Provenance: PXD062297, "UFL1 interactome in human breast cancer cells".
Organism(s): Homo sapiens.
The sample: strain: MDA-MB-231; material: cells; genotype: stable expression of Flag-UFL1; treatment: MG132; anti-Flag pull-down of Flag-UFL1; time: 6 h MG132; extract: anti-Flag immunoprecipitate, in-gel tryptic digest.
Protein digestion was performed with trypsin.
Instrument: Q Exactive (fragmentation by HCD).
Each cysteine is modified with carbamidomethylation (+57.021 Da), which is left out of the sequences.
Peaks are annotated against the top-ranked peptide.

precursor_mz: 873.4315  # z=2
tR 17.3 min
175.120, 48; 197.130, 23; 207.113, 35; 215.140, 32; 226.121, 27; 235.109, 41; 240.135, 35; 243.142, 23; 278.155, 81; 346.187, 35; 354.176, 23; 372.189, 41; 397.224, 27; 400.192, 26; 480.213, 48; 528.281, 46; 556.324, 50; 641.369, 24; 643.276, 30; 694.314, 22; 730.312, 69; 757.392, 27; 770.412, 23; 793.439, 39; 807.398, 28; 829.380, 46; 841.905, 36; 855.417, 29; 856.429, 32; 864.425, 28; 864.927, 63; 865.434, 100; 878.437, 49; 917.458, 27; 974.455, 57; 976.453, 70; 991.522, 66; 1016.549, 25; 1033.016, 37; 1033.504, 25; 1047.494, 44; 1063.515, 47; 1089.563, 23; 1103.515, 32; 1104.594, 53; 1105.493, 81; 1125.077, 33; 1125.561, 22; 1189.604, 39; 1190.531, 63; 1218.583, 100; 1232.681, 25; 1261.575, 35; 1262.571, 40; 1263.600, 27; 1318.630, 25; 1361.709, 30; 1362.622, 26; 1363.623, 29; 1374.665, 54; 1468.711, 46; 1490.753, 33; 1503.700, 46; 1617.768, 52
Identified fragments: 1218.583 (y_10) | 865.434 (precursor-NH3++ isotope) | 278.155 (y_2) | 1105.493 (y_9) | 976.453 (y_8) | 730.312 (y_6) | 864.927 (precursor-NH3++) | 1374.665 (y_12) | 1617.768 (y_14) | 480.213 (y_4) | 1468.711 (b_13) | 528.281 (b_5) | 1503.700 (y_13) | 829.380 (y_7) | 372.189 (b_3) | 643.276 (y_5) | 864.425 (precursor-H2O++) | 226.121 (b_2-NH3) | 917.458 (b_8) | 1016.549 (b_9) | 641.369 (b_6) | 243.142 (b_2) | 354.176 (b_3-H2O) | 770.412 (b_7)
Suggested sequence: KNEGVIEFVSYSDMK [very high]
Elemental formula: C77H120N18O26S
Theoretical neutral mass: 1744.8342 Da
Mass error: +8.2 ppm
Cleavages seen: 11 of 14
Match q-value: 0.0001
Protein match: Serine/arginine-rich splicing factor 4 (SRSF4, Q08170)
Protein positions: 140-154
Taxon: Homo sapiens
Observed mass: 1744.848 Da